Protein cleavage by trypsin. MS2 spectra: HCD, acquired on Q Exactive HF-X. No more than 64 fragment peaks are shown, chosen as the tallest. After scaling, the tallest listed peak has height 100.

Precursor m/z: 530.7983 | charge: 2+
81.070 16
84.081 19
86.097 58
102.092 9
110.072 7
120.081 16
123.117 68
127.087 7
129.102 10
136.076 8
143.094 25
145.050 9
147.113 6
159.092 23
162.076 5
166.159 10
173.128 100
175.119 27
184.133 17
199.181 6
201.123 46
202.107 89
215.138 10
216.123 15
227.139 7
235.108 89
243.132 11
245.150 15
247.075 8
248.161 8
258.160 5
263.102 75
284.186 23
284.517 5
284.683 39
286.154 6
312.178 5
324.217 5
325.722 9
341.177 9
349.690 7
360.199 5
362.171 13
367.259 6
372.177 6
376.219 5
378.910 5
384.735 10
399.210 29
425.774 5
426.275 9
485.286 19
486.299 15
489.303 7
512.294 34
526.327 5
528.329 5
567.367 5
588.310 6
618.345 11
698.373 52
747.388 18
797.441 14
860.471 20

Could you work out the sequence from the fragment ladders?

In neutral form, the 2+ precursor at m/z 530.7983 has a mass of 1059.582 Da.

y series from the C-terminal end, starting value H2O + H+ (19.018):
y1 147.113: +128.095 = K
y2 248.161: +101.048 = T
y3 376.219: +128.058 = Q
y4 489.303: +113.084 = L/I
y5 618.345: +129.042 = E
y6 747.388: +129.043 = E
y7 860.471: +113.083 = L/I
The gap from the last y ion to the whole peptide (MH+) is 200.12, which corresponds to a gap that could be L/I + S, or T + V

Putting the steps together: [200.12 Da]LEELQTK. This is not a full sequence. Read L as L or I.

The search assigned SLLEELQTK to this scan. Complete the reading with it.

200.12 = SL (calculated 200.116)
Peptide mass: 1059.581 Da (calculated).

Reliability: secure
Matched peaks:
- 147.113: y1+
- 248.161: y2+
- 376.219: y3+
- 489.303: y4+
- 618.345: y5+
- 747.388: y6+
- 860.471: y7+
- 201.123: b2+
- 129.102: y1-H2O+
- 173.128: a2+
- 372.177: internal LEE
- 84.081: imm. K-NH3
- 86.097: imm. L/I
Another precursor seems to contribute: DFVWLSHR (2+), giving y1+ 175.119, b2+ 263.102, y2+ 312.178, b3+ 362.171, y3+ 399.210, y4+ 512.294, y5+ 698.373, y6+ 797.441